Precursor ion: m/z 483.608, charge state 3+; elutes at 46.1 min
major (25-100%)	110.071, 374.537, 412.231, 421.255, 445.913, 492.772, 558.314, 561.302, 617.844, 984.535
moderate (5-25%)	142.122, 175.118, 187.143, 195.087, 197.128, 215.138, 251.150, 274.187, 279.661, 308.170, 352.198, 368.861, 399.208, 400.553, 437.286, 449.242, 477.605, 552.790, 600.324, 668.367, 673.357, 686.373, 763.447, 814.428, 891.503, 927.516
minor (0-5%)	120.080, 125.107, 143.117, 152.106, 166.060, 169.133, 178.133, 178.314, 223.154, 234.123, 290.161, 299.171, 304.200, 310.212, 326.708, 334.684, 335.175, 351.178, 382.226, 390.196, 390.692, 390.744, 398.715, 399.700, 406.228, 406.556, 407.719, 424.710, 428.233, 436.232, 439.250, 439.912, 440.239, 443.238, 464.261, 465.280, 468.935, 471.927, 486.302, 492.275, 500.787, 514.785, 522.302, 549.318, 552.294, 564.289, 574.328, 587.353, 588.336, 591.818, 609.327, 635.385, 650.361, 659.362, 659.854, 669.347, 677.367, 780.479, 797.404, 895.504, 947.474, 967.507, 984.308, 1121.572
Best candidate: LTLHGLQQHFVR
How sure: 99%
Bonds covered: 11 of 11; Measured neutral mass: 1447.802 Da
Ions assigned:
110.071 → immonium H
120.080 → immonium F
175.118 → y_1
187.143 → a_2
195.087 → internal HG
197.128 → b_2-H2O
215.138 → b_2
223.154 → internal LH-CO
251.150 → internal LH
274.187 → y_2
279.661 → y_4++
299.171 → internal GLQ
308.170 → internal LHG
310.212 → b_3-H2O
335.175 → y_5-NH3++
352.198 → internal TLH
374.537 → y_9+++
382.226 → b_7++
399.208 → y_6-NH3++
407.719 → y_6++
412.231 → y_10+++
421.255 → y_3
436.232 → internal HGLQ
437.286 → a_4
445.913 → y_11+++
464.261 → y_7++
465.280 → b_4
477.605 → precursor-H2O+++
492.772 → y_8++
514.785 → b_9++
522.302 → b_5
552.790 → y_9-NH3++
558.314 → y_4
561.302 → y_9++
609.327 → y_10-NH3++
617.844 → y_10++
635.385 → b_6
659.362 → y_11-H2O++
659.854 → y_11-NH3++
668.367 → y_11++
669.347 → y_5-NH3
686.373 → y_5
763.447 → b_7
797.404 → y_6-NH3
814.428 → y_6
891.503 → b_8
927.516 → y_7
967.507 → y_8-NH3
984.535 → y_8

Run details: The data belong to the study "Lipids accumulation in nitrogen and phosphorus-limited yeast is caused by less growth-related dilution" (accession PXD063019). Organisms in this study: Yarrowia lipolytica and Rhodotorula toruloides. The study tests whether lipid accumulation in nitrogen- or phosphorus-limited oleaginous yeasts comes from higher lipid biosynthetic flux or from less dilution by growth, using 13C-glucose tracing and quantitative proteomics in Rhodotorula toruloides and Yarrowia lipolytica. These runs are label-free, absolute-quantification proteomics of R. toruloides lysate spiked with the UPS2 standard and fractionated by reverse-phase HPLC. Experimental condition: strain: IFO0880; material: cells; method: label-free data-dependent acquisition, Orbitrap Fusion Lumos. Peptides were produced with trypsin as the protease. Fragmentation mode: HCD.